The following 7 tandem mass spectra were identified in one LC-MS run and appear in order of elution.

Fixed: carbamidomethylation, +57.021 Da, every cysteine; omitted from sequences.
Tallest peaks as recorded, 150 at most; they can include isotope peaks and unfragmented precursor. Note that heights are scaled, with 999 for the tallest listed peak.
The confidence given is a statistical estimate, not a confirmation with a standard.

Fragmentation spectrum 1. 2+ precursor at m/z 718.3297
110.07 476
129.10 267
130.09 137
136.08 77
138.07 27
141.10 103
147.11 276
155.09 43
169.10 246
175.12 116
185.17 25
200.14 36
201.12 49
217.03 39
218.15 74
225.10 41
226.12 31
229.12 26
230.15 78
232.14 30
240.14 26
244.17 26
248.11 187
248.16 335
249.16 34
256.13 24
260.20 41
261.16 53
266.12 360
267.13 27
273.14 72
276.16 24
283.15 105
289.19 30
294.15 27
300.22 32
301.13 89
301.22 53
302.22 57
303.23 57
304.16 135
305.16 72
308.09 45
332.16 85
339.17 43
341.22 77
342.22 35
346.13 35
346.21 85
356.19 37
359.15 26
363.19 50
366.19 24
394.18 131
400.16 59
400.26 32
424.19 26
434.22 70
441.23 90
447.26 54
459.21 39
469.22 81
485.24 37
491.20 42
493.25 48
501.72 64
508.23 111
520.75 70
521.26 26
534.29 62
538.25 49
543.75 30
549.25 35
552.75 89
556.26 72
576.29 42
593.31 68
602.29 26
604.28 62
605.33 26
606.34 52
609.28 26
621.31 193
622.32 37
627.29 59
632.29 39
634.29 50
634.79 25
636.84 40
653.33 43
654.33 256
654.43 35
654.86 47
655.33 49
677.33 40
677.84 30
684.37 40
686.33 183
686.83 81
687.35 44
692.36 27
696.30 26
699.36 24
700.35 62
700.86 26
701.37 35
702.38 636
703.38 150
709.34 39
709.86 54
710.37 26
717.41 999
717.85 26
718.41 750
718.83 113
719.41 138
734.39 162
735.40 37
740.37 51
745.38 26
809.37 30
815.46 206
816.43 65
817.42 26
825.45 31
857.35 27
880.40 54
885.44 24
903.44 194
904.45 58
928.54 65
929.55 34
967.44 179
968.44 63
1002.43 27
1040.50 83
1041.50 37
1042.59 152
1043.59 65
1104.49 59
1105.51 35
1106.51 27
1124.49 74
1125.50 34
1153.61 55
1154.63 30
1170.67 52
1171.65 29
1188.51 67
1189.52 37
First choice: PAYHSALM[Oxidation]DADTK - 99%
Backbone bonds with an ion: 11 of 12
Source protein: Actin-related protein 2/3 complex subunit 3 (arpc3, Q6ZM62)
Protein positions: 2-14
Measured neutral mass: 1434.645 Da
Residues whose order the peaks leave open: P1-A2
Assignments:
mz,ion
110.07,imm. H
129.10,y1-H2O
130.09,y1-NH3
136.08,imm. Y
141.10,a2
147.11,y1
169.10,b2
230.15,y2-H2O
248.16,y2
249.16,y2 M+1
304.16,a3
332.16,b3
363.19,y3
434.22,y4
441.23,a4
469.22,b4
501.72,b9++
520.75,y10-CH4SO++
543.75,y10-H2O++
549.25,y5
552.75,y10++
602.29,y11-CH4SO++
609.28,b6-H2O
627.29,b6
634.29,y11++
634.79,y11++ M+1
686.33,precursor-CH4SO++
686.83,precursor-CH4SO++ M+1
740.37,b7
809.37,y7
880.40,y8
903.44,y9-CH4SO
967.44,y9
968.44,y9 M+1
1002.43,b9
1040.50,y10-CH4SO
1041.50,y10-CH4SO M+1
1104.49,y10
1105.51,y10 M+1
1106.51,y10 M+2
1124.49,b11-CH4SO
1125.50,b11-CH4SO M+1
1188.51,b11
1189.52,b11 M+1
Apparently also in the isolation window: GAHQNIIPASTGAAK (2+), giving y2 218.15, b3 266.12, y3 289.19, y4 346.21, b4 394.18, y5 447.26, b5 508.23, y6 534.29, b6 621.31, y8 702.38, b7 734.39, y9 815.46, y10 928.54, y11 1042.59

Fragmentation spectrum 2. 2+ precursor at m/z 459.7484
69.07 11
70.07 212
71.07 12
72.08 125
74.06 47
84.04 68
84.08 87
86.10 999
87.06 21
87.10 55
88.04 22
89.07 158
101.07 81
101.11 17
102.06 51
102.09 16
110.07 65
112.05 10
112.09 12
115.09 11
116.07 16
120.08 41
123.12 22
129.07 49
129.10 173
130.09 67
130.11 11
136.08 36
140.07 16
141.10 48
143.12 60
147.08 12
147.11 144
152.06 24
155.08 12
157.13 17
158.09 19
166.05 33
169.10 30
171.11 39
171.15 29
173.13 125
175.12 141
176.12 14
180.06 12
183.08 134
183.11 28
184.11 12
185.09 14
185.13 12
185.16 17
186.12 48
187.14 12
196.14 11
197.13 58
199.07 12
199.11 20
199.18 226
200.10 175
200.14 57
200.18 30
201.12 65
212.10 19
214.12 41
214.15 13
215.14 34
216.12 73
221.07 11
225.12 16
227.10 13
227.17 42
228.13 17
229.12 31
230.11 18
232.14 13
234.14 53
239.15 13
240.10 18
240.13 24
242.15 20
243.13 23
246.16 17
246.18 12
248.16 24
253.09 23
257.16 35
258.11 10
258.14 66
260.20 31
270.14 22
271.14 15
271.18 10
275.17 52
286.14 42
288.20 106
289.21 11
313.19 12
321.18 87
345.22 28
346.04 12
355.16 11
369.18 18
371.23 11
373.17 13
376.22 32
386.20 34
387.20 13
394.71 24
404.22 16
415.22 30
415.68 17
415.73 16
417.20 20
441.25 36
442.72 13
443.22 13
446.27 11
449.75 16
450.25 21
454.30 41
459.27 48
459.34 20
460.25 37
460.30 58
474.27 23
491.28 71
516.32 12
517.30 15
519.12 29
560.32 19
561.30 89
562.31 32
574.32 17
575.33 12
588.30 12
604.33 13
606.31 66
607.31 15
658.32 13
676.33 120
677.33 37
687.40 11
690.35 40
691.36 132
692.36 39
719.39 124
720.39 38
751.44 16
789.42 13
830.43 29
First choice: AQLDGLSSK - 99%
Backbone bonds with an ion: 6 of 8
Source protein: Neurofilament medium chain b (nefmb, B0S553)
Protein positions: 249-257
Measured neutral mass: 917.482 Da
Residues whose order the peaks leave open: A1-Q2, G5-L6
Assignments:
mz,ion
84.04,imm. Q-NH3
84.08,imm. K-NH3
86.10,imm. L/I
87.10,imm. L/I M+1
88.04,imm. D
101.07,imm. Q
101.11,imm. K
129.10,y1-H2O
130.09,y1-NH3
130.11,y1-H2O M+1
147.11,y1
183.08,b2-NH3
200.10,b2
234.14,y2
240.13,int GLS-H2O
258.14,int GLS
286.14,int LDG
313.19,b3
321.18,y3
373.17,int DGLS
415.22,y8-H2O++
415.73,y8-H2O++ M+1
491.28,y5
588.30,y6-H2O
606.31,y6
607.31,y6 M+1
719.39,y7
720.39,y7 M+1
830.43,y8-NH3

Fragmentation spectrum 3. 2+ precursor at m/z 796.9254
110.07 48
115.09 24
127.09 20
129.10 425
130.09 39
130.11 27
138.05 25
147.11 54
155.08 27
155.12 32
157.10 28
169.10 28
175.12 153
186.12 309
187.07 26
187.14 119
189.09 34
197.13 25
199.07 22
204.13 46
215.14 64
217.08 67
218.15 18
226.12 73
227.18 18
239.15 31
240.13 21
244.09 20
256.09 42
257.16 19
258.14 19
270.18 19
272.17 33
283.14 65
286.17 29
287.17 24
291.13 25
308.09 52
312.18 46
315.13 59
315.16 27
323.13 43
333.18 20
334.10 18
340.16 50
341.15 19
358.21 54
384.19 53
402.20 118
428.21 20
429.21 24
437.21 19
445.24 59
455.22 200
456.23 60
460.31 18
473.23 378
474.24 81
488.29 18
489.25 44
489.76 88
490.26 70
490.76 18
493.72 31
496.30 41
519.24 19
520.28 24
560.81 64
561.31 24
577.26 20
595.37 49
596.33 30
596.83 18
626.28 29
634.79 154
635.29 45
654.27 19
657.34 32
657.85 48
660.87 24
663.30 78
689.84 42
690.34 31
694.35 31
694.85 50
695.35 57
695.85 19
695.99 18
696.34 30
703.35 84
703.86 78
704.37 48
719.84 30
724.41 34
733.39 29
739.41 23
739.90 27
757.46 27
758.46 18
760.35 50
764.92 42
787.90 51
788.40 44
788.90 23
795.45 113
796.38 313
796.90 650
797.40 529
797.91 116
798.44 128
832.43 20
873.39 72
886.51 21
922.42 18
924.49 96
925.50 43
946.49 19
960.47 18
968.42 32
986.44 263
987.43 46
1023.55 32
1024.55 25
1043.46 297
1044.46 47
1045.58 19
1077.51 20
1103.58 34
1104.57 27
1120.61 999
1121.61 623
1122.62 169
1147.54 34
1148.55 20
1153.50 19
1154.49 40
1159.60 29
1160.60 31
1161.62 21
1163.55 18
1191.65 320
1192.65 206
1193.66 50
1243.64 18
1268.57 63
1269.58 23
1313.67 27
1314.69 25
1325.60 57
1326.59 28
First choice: DTGKAPVEAEVAIHR - 99%
Backbone bonds with an ion: 11 of 14
Source protein: Small ribosomal subunit protein uS10 (rps20, Q6P6E7)
Protein positions: 5-19
Measured neutral mass: 1591.836 Da
Residues whose order the peaks leave open: G3-K4, E8-A9, A12-I13
Assignments:
mz,ion
110.07,imm. H
169.10,int AP
175.12,y1
186.12,int GK
189.09,a2
197.13,int PV
199.07,b2-H2O
217.08,b2
256.09,b3-H2O
257.16,int GKA
287.17,int TGK
312.18,y2
358.21,int TGKA
384.19,b4-H2O
402.20,b4
445.24,a5
455.22,b5-H2O
456.23,b5-H2O M+1
473.23,b5
474.24,b5 M+1
496.30,y4
560.81,y10++
561.31,y10++ M+1
595.37,y5
596.33,y11++
596.83,y11++ M+1
724.41,y6
739.41,y14++
924.49,y8
925.50,y8 M+1
1023.55,y9
1103.58,y10-NH3
1120.61,y10
1121.61,y10 M+1
1122.62,y10 M+2
1191.65,y11
1192.65,y11 M+1
1193.66,y11 M+2

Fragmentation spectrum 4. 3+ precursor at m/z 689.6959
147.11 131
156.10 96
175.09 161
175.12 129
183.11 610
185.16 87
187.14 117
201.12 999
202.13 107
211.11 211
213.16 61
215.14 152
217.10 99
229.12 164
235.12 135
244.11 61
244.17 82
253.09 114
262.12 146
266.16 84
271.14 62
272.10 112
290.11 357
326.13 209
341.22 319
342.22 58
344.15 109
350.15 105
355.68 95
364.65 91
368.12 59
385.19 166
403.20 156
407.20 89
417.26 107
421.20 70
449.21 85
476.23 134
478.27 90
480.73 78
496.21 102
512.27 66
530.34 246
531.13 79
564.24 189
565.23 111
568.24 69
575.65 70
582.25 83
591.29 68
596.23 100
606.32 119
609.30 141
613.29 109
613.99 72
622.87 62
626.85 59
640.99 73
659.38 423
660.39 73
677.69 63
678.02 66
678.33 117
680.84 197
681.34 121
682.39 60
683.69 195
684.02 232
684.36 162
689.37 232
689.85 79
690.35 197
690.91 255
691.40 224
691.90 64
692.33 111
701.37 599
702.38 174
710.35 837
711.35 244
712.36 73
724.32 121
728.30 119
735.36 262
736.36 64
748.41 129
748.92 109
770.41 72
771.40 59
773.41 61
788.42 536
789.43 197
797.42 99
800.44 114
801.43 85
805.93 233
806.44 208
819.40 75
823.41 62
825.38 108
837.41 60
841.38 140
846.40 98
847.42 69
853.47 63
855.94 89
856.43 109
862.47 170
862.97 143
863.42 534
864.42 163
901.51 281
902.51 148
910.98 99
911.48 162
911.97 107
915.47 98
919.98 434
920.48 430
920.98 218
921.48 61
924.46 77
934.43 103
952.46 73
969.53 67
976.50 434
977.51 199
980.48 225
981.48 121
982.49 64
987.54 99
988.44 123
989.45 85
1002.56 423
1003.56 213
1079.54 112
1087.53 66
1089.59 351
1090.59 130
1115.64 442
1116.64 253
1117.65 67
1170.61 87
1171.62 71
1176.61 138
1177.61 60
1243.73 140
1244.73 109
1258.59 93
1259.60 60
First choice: EVDLDDHKLTLEELNRK - 99%
Backbone bonds with an ion: 14 of 16
Source protein: Sodium/potassium-transporting ATPase subunit alpha-1b isoform X1 (atp1a1b, A0AC58GEZ4)
Protein positions: 39-55
Measured neutral mass: 2066.066 Da
Residues whose order the peaks leave open: D6-H7, N15-R16
Assignments:
mz,ion
147.11,y1
201.12,a2
202.13,a2 M+1
211.11,b2-H2O
229.12,b2
326.13,b3-H2O
344.15,b3
368.12,int DDH
417.26,y3
496.21,int DDHK
530.34,y4
659.38,y5
660.39,y5 M+1
682.39,y11-NH3++
683.69,precursor-H2O+++
684.02,precursor-H2O+++ M+1
684.36,precursor-H2O+++ M+2
748.41,y12++
748.92,y12++ M+1
770.41,y6-H2O
788.42,y6
789.43,y6 M+1
797.42,y13-NH3++
805.93,y13++
853.47,y14-H2O++
862.47,y14++
862.97,y14++ M+1
901.51,y7
910.98,y15-H2O++
911.48,y15-NH3++
911.97,y15-NH3++ M+1
919.98,y15++
920.48,y15++ M+1
920.98,y15++ M+2
934.43,b8-H2O
952.46,b16-NH3++
969.53,y16++
1002.56,y8
1003.56,y8 M+1
1115.64,y9
1116.64,y9 M+1
1117.65,y9 M+2
1243.73,y10
1244.73,y10 M+1

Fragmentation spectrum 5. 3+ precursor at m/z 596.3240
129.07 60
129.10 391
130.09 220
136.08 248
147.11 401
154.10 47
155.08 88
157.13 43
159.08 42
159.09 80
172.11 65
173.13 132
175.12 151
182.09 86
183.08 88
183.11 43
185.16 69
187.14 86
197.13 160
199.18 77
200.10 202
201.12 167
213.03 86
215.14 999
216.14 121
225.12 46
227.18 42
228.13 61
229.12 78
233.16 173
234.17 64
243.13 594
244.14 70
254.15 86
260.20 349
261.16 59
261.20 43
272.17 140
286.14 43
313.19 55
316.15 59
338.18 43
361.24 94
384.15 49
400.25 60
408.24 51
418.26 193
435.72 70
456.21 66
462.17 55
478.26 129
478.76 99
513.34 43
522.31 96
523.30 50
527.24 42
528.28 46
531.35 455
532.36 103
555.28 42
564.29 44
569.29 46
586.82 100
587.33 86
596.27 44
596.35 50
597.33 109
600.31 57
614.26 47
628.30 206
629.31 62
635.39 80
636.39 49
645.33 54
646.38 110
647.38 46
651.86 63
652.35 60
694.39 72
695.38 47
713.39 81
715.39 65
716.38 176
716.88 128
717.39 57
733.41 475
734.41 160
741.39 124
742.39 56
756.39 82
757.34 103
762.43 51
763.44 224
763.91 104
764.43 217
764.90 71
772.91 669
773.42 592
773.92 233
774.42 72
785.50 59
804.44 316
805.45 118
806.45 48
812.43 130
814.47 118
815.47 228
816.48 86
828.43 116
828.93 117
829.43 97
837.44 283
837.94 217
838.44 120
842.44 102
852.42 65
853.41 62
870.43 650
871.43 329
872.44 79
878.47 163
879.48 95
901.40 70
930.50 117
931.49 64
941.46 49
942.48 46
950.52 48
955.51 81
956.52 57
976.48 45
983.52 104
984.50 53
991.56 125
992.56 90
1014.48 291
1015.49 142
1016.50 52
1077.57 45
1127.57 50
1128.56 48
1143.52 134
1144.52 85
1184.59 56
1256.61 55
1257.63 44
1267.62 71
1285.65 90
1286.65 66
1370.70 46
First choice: LEIERDNLASDLGTLK - 99%
Backbone bonds with an ion: 14 of 15
Source protein: Glial fibrillary acidic protein (gfap, Q58EE9)
Protein positions: 149-164
Measured neutral mass: 1785.950 Da
Residues whose order the peaks leave open: R5-D6
Assignments:
mz,ion
129.10,y1-H2O
130.09,y1-NH3
147.11,y1
159.08,int AS
201.12,y4-NH3++
215.14,a2
216.14,a2 M+1
225.12,b2-H2O
228.13,int NL
229.12,int DL
243.13,b2
244.14,b2 M+1
260.20,y2
261.20,y2 M+1
286.14,int DLG
316.15,int SDL
361.24,y3
400.25,y4-H2O
418.26,y4
435.72,b7++
513.34,y5-H2O
528.28,int EIER
531.35,y5
532.36,y5 M+1
646.38,y6
651.86,y12++
715.39,y7-H2O
716.38,y13++
716.88,y13++ M+1
733.41,y7
734.41,y7 M+1
756.39,b6
763.91,y14-H2O++
772.91,y14++
773.42,y14++ M+1
773.92,y14++ M+2
774.42,y14++ M+3
804.44,y8
805.45,y8 M+1
828.43,y15-H2O++
828.93,y15-H2O++ M+1
829.43,y15-H2O++ M+2
837.44,y15++
837.94,y15++ M+1
838.44,y15++ M+2
842.44,a7
852.42,b7-H2O
853.41,b7-NH3
870.43,b7
871.43,b7 M+1
872.44,b7 M+2
955.51,a8
956.52,a8 M+1
983.52,b8
1256.61,b11
Apparently also in the isolation window: QALDGALALYR (2+), giving y1 175.12, b2 200.10, b3 313.19, y2 338.18, y4 522.31, y7 763.44, y8 878.47, y9 991.56

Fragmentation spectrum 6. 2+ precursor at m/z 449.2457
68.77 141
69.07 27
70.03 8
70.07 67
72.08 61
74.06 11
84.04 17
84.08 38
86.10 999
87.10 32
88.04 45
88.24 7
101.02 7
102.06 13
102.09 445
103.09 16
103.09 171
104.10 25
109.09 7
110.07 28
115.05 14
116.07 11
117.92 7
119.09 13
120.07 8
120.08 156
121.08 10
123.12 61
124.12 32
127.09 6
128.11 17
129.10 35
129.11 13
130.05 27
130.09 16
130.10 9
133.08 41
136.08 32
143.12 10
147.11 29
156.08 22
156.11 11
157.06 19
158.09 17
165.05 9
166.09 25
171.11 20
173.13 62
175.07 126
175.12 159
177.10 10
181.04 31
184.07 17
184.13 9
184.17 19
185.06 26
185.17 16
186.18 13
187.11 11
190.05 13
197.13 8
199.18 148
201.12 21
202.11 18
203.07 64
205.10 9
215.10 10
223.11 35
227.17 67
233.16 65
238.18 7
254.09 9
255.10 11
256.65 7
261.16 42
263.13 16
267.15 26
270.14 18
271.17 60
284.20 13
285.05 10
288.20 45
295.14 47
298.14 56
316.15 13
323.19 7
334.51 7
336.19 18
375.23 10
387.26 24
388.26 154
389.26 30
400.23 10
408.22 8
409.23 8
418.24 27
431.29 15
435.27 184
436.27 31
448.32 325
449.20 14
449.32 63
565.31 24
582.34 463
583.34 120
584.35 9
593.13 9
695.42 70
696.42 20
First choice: DSIFFIR - 99%
Backbone bonds with an ion: 5 of 6
Source protein: Myosin-binding protein H (mybphb, A6H8Q3)
Protein positions: 275-281
Measured neutral mass: 896.477 Da
Residues whose order the peaks leave open: D1-S2
Assignments:
mz,ion
86.10,imm. L/I
87.10,imm. L/I M+1
88.04,a1
120.08,imm. F
121.08,imm. F M+1
158.09,y1-NH3
173.13,int SI-CO
175.07,a2
175.12,y1
185.06,b2-H2O
201.12,int SI
203.07,b2
233.16,int IF-CO
261.16,int IF
267.15,int FF-CO
271.17,y2-NH3
288.20,y2
295.14,int FF
298.14,b3-H2O
316.15,b3
408.22,int IFF
418.24,y3-NH3
435.27,y3
436.27,y3 M+1
565.31,y4-NH3
582.34,y4
583.34,y4 M+1
584.35,y4 M+2
695.42,y5
696.42,y5 M+1

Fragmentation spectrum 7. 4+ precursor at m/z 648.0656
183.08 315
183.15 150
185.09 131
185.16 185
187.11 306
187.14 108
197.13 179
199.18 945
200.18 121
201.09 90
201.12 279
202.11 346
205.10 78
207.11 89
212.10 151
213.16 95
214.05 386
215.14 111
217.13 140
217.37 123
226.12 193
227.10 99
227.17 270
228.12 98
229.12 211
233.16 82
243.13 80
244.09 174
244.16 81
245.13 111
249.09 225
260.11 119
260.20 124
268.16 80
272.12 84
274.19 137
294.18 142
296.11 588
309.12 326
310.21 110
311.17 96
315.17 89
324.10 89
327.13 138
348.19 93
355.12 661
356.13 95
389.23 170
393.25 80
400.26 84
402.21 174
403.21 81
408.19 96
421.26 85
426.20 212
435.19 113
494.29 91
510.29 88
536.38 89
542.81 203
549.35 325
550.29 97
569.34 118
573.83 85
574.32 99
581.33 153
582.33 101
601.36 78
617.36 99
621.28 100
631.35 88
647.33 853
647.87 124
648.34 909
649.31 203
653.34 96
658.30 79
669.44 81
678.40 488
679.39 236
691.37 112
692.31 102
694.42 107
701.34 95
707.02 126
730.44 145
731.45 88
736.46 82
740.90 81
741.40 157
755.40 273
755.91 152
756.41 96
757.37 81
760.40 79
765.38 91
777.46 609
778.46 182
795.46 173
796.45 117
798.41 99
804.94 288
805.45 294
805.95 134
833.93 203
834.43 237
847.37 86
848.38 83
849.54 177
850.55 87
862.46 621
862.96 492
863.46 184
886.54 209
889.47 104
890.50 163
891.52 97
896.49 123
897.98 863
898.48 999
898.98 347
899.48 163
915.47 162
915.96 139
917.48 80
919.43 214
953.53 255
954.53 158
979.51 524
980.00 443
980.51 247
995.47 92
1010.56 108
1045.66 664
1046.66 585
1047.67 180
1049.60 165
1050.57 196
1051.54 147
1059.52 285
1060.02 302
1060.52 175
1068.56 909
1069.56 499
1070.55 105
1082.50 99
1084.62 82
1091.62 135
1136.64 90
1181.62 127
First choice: EAGDVCYADVFRDGTGVVEFVRK - 99%
Backbone bonds with an ion: 11 of 22
Measured neutral mass: 2588.233 Da
Residues whose order the peaks leave open: E1-A2, G3-V5, F11-D13, G14-V17, F20-K23
Assignments:
mz,ion
183.08,b2-H2O
201.09,b2
244.09,int AGD
272.12,int GDV
315.17,int GTGV
355.12,b4-H2O
356.13,b4-H2O M+1
389.23,y6++
549.35,y4
653.34,y17+++
678.40,y5
679.39,y5 M+1
755.40,y13++
755.91,y13++ M+1
756.41,y13++ M+2
777.46,y6
778.46,y6 M+1
804.94,y14++
862.46,y15++
862.96,y15++ M+1
863.46,y15++ M+2
889.47,y16-NH3++
897.98,y16++
898.48,y16++ M+1
898.98,y16++ M+2
899.48,y16++ M+3
979.51,y17++
980.00,y17++ M+1
980.51,y17++ M+2
1059.52,y18++
1060.02,y18++ M+1
1060.52,y18++ M+2
1091.62,y10
Apparently also in the isolation window: LLDGTTLSTVFK (2+), giving b2 227.17, y2 294.18, y3 393.25, y4 494.29, y5 581.33, y6 694.42, y7 795.46, y9 953.53, y10 1068.56

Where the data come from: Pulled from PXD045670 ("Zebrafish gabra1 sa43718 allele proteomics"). The sample was obtained from Danio rerio. Proteomics of whole brain homogenates from zebrafish larvae carrying the gabra1 sa43718 nonsense allele compared with wildtype siblings. Pools of nine brains per genotype with two biological replicates were analysed to find proteins with abnormal expression after loss of gabra1 function. Sample conditions: material: whole brain homogenate. The enzyme used for digestion was trypsin. Data were collected on Q Exactive.